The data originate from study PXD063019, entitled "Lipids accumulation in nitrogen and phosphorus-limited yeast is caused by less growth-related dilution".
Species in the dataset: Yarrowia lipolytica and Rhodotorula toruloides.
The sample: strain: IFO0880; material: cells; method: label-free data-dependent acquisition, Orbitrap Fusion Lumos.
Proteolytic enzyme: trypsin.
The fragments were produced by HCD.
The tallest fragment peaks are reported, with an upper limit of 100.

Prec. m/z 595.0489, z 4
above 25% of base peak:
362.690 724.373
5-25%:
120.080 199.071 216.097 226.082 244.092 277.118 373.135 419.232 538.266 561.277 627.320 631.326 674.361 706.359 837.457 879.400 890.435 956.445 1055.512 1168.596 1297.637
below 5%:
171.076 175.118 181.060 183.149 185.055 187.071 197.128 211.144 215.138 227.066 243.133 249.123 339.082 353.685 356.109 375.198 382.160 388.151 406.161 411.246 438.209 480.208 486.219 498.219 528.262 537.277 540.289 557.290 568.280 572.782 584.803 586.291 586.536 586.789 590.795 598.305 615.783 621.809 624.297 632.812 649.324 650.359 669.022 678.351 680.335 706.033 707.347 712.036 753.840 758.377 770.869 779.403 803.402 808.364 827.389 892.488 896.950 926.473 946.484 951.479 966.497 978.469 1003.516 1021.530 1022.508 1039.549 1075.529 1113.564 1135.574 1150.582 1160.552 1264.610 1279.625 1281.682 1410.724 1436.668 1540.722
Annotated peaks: 175.12 -> y1 +R, 411.25 -> y3 +HV, 540.29 -> y4 +E, 627.32 -> y5 +S, 724.37 -> y6 +P, 362.69 -> y6^2+, 837.46 -> y7 +I, 419.23 -> y7^2+, 966.50 -> y8 +E, 1113.56 -> y9 +F, 557.29 -> y9^2+, 621.81 -> y10^2+ +E, 678.35 -> y11^2+ +I, 896.95 -> y15^2+, 598.31 -> y15^3+, 946.48 -> y16^2+ +V, 631.33 -> y16^3+, 669.02 -> y17^3+ +I, 712.04 -> y18^3+ +E, 244.09 -> b2 +NE, 373.14 -> b3 +E, 486.22 -> b4 +I, 1135.57 -> b10, 1264.61 -> b11 +E, 632.81 -> b11^2+, 1540.72 -> b13 +FE, 770.87 -> b13^2+, 707.35 -> y6-NH3, 353.69 -> y6-H2O^2+, 226.08 -> b2-H2O, 227.07 -> b2-NH3, 356.11 -> b3-NH3, 624.30 -> b11-NH3^2+, 216.10 -> a2, 590.80 -> precursor-NH3^4+, 183.15 -> int(IP-CO), 211.14 -> int(IP), 215.14 -> int(EI-CO), 243.13 -> int(EI), 249.12 -> int(EF-CO), 277.12 -> int(EF), 388.15 -> int(EFE-H2O), 406.16 -> int(EFE), 438.21 -> int(VNSH), 120.08 -> imm. F
Best candidate: NEEIVNSHVIEFEIPSEHVR (99%)
PTMs: none | Chemical formula: C104H161N29O35 | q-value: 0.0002 | Order taken from the database: N1-E2, N6-V9, H18-V19